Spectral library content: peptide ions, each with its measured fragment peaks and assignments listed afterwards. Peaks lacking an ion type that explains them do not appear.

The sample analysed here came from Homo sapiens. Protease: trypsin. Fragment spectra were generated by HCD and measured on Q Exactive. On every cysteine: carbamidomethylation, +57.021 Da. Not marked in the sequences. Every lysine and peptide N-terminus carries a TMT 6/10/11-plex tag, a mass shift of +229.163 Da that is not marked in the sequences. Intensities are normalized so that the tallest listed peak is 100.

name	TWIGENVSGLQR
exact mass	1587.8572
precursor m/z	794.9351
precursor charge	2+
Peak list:
1414.741 (4) b_11
1258.655 (32) y_11
1173.616 (16) b_9
1155.597 (8) b_9-18
1116.584 (4) b_8
1072.579 (26) y_10
1029.555 (11) b_7
959.490 (48) y_9
942.457 (8) y_9-17
930.486 (38) b_6
816.446 (26) b_5
788.449 (3) a_5
785.927 (10) prec-18(2+)
773.424 (24) y_7
756.404 (6) y_7-17
687.403 (9) b_4
659.384 (8) y_6
630.381 (29) b_3
602.382 (8) a_3
560.314 (12) y_5
543.287 (3) y_5-17
517.297 (45) b_2
499.288 (7) b_2-18
489.303 (17) a_2
456.257 (7) y_4-17
400.180 (3) internal GENV
331.218 (59) b_1
303.223 (23) a_1
301.114 (4) internal GEN
286.151 (16) y_2-17
258.145 (2) internal SGL
230.170 (100) tag ion
187.071 (2) internal GE
175.119 (41) y_1
159.091 (3) Imm-W
158.092 (9) y_1-17
Estimated probability: 0.99